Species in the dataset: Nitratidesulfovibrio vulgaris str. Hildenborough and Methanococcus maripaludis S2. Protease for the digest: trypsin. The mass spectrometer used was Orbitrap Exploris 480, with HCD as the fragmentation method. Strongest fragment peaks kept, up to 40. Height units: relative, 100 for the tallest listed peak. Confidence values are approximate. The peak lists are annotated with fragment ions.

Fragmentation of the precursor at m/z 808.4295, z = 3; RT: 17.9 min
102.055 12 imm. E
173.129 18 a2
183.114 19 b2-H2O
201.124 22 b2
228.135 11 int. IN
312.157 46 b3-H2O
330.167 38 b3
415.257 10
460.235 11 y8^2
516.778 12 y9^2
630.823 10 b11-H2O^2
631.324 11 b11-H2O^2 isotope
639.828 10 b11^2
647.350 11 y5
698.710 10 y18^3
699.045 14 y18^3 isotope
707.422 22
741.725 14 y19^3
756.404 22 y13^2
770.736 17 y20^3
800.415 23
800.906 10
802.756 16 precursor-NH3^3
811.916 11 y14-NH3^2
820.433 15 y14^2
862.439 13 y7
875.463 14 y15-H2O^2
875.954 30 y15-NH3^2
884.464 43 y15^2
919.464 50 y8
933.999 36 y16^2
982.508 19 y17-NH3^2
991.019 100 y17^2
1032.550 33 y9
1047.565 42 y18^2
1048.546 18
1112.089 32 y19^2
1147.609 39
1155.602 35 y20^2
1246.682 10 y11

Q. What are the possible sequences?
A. LSEINVQQHQTILGSQSERQK
Confidence in the match: very strong